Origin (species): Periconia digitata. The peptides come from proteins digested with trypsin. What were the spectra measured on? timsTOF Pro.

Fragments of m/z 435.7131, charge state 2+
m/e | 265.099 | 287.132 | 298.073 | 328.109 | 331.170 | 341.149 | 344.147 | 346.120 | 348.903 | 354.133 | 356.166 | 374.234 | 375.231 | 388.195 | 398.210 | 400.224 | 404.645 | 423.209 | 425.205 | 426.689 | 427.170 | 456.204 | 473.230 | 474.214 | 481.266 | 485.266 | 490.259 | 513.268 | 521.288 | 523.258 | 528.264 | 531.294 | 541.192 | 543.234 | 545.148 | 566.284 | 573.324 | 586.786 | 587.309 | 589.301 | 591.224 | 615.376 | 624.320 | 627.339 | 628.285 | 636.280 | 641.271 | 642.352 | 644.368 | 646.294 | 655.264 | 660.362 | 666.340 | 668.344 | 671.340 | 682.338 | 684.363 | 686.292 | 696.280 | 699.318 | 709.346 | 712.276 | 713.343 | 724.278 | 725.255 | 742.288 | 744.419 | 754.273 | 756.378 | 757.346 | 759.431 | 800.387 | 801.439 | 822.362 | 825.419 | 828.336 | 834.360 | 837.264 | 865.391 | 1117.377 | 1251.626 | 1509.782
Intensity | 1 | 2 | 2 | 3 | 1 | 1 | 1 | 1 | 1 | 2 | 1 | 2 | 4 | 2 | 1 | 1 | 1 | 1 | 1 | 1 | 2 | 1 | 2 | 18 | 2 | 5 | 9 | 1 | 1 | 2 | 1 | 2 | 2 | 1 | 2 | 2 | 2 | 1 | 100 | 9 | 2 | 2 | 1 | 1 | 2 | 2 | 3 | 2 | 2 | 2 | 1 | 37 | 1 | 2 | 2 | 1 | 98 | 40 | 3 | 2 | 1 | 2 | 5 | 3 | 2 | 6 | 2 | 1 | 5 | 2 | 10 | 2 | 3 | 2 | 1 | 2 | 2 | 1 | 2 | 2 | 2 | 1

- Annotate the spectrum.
  y3+ +LSR = 375.231 | y4+ +D = 490.259 | y5+ +P = 587.309 | y6+ +P = 684.363 | y4-NH3+ = 473.230

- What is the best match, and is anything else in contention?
  ADPPDLSR
ID confidence: fairly high